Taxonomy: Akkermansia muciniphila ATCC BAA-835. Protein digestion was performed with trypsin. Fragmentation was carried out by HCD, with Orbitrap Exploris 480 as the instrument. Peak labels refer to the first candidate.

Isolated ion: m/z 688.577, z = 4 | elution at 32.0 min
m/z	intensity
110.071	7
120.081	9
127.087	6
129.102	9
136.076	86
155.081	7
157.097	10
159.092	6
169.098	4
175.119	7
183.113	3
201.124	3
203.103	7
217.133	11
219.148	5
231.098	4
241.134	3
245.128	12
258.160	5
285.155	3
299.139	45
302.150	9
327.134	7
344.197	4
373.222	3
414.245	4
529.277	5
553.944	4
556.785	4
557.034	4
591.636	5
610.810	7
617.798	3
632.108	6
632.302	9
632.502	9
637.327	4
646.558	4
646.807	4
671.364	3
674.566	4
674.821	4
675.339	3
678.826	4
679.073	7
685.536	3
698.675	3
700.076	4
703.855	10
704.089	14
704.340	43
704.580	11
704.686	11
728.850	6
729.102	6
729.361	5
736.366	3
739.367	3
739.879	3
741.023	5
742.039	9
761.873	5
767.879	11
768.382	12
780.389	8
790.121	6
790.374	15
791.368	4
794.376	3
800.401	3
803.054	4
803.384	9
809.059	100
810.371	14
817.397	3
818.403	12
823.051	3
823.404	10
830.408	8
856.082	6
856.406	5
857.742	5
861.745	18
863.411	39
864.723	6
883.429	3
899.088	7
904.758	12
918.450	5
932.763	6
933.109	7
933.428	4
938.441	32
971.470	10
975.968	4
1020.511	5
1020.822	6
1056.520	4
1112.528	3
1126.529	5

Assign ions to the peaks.
| m/z | ion |
|---|---|
| 175.119 | y1 |
| 414.245 | y4 |
| 671.364 | y6 |
| 800.401 | y7 |
| 610.810 | y10++ |
| 703.855 | y11++ |
| 739.367 | y12++ |
| 767.879 | y13++ |
| 818.403 | y14++ |
| 918.450 | y16++ |
| 975.968 | y17++ |
| 741.023 | y19+++ |
| 809.059 | y21+++ |
| 863.411 | y22+++ |
| 327.134 | b2 |
| 299.139 | a2 |
| 120.081 | imm(F) |
| 136.076 | imm(Y) |
| 159.092 | imm(W) |
| 768.382 | y13++ M+1 |

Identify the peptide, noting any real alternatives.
{"YYGFNRDAETGAWTYREWAPAAR": 0.99}

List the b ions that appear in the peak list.
b2.

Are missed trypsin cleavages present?
The chain stayed uncut after R6 and R16, which makes 2.

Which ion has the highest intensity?
m/z: 809.059 | Ion: y21+++ | Description: the last 21 residues (GFNRDAETGAWTYREWAPAAR), charge 3+

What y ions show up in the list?
y1, y4, y6, y7, y10, y11, y12, y13, y14, y16, y17, y19, y21 and y22.